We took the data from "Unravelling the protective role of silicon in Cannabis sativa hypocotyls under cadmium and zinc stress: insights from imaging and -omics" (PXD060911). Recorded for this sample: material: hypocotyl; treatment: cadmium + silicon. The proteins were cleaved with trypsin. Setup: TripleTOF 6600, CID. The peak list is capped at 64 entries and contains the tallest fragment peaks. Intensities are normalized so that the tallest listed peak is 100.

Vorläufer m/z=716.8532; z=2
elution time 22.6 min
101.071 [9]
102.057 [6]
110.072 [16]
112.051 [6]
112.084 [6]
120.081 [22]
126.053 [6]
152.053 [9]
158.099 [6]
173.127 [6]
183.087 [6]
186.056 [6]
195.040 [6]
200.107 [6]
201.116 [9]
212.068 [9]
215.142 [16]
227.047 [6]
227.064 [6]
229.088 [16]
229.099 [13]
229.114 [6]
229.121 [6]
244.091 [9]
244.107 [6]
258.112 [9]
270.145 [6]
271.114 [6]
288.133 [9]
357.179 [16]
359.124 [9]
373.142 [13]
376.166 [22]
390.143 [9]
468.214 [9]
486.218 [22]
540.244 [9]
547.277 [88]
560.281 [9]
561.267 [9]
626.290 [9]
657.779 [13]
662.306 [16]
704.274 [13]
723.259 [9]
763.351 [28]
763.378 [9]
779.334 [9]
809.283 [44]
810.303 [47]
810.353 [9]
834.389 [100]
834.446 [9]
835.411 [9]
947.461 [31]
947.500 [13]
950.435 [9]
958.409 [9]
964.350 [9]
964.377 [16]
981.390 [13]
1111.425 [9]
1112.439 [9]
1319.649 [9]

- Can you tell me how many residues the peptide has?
  The peptide is 13 residues long.

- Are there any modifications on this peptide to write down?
  No, nothing to report.

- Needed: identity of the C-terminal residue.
  It is arginine (R).

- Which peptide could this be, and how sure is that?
  IDQELATDPTSSR
Reliability: confident, 99%

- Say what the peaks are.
  101.071: imm. Q; 229.121: b_2; 357.179: b_3; 468.214: b_4-H2O; 486.218: b_4; 547.277: y_5; 662.306: y_6; 763.351: y_7; 834.389: y_8; 947.461: y_9

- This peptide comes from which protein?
  peroxidase (F8388_025831, A0A7J6F9L1), residues 193 to 205 (not unique: other genes encoding it, 1).